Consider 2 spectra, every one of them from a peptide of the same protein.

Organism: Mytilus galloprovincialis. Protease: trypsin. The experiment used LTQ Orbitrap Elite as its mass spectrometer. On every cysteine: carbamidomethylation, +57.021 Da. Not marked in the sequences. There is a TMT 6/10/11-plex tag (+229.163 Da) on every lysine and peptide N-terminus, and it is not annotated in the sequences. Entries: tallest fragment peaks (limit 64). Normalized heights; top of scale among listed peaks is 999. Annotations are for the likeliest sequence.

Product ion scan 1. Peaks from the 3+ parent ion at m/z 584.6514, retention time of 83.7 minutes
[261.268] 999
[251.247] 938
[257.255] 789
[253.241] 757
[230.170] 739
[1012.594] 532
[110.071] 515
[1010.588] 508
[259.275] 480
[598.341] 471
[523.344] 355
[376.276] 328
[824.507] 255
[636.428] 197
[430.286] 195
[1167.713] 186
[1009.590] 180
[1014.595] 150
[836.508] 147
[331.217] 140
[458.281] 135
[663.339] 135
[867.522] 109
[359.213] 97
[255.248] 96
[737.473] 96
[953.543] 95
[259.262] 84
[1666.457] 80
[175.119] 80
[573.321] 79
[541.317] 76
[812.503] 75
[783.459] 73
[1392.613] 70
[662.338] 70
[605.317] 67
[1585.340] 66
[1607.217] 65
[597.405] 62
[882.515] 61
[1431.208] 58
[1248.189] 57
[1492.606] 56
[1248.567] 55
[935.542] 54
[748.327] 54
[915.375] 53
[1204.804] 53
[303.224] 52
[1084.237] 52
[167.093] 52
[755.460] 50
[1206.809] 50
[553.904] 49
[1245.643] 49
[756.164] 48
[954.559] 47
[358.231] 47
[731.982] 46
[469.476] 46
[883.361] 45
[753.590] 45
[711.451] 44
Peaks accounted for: 376.276 is y1 | 523.344 is y2 | 636.428 is y3 | 737.473 is y4 | 824.507 is y5 | 953.543 is y6 | 359.213 is b1 | 458.281 is b2 | 605.317 is b3 | 662.338 is b4 | 935.542 is y6-H2O | 541.317 is b3-CH4SO | 598.341 is b4-CH4SO | 331.217 is a1 | 430.286 is a2 | 110.071 is H immonium | 230.170 is whole tag
Sequences that fit:
1) EVM[+15.9949]GHESTLFK (99%)

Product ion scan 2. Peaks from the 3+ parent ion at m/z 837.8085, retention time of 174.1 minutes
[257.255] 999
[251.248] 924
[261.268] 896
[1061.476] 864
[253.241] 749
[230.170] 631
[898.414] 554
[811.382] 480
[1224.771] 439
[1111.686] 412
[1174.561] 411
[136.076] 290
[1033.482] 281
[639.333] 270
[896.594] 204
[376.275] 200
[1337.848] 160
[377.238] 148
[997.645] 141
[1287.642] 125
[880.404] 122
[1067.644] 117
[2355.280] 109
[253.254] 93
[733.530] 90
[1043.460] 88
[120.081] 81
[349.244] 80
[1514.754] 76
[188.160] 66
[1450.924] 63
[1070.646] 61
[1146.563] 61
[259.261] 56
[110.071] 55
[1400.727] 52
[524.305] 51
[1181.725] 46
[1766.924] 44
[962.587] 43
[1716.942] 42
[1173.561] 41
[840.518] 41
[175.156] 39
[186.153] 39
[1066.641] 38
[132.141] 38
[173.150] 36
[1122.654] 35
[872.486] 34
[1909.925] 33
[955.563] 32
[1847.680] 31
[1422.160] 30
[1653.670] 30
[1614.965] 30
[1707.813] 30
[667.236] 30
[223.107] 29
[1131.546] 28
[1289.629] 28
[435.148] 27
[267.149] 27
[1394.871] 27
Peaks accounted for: 376.275 is y1 | 733.530 is y2 | 896.594 is y3 | 997.645 is y4 | 1111.686 is y5 | 1224.771 is y6 | 1337.848 is y7 | 1450.924 is y8 | 377.238 is b1 | 524.305 is b2 | 639.333 is b3 | 811.382 is b5 | 898.414 is b6 | 1061.476 is b7 | 1174.561 is b8 | 1287.642 is b9 | 1400.727 is b10 | 880.404 is b6-H2O | 1043.460 is b7-H2O | 349.244 is a1 | 1033.482 is a7 | 1146.563 is a8 | 435.148 is FDGD internal | 120.081 is F immonium | 136.076 is Y immonium | 230.170 is whole tag
Sequences that fit:
1) FFDGDSYIILNTYKK (99%)

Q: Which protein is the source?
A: Actin-modulator (MGAL_10B082711, A0A8B6HGI4).

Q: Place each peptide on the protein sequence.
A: FFDGDSYIILNTYKK (69-83), EVMGHESTLFK (130-140).

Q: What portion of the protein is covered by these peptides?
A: 7% of the protein: 26 of 367 residues.